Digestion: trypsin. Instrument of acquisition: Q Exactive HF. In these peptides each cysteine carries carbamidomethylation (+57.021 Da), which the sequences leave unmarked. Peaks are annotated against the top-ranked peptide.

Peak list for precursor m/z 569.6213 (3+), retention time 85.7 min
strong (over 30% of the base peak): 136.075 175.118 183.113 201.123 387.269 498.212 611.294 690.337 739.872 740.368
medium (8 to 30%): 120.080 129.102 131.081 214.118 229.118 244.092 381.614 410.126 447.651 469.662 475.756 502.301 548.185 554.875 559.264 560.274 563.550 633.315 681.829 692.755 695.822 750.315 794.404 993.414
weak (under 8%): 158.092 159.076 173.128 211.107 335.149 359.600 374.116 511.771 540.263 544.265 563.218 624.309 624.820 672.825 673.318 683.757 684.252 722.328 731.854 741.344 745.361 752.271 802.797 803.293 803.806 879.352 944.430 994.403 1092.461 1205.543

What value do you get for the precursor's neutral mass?
1705.842 Da, obtained as 3 × (m/z − 1.00728).

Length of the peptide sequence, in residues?
It has 13 residues.

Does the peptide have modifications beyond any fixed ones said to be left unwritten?
No, nothing to report.

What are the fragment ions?
y1 +R (175.12); y3 +LV (387.27); y4 +D (502.30); y6 +YE (794.40); y7^2 +R (475.76); y9^2 +EW (633.32); y10^2 +N (690.34); y11^2 +V (739.87); b2 +EV (229.12); y1-NH3 (158.09); y9-H2O^2 (624.31); y10-NH3^2 (681.83); b2-H2O (211.11); a2 (201.12); internal VN (214.12); internal NE (244.09); Imm-Y (136.08); y11^2 13C (740.37)

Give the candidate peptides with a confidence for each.
EVVNEWRYEDLVR (near certain, 99%)

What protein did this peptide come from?
Ribosomal RNA small subunit methyltransferase H (mraW, A0ABM5LVV4), residues 137 to 149.

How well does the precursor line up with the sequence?
Expected m/z 569.6214; deviation -0.2 ppm.

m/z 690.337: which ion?
It is y10^2 at m/z 690.337: the last 10 residues (NEWRYEDLVR), charge 2+.

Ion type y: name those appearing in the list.
y1, y3, y4, y6, y7, y9, y10 and y11.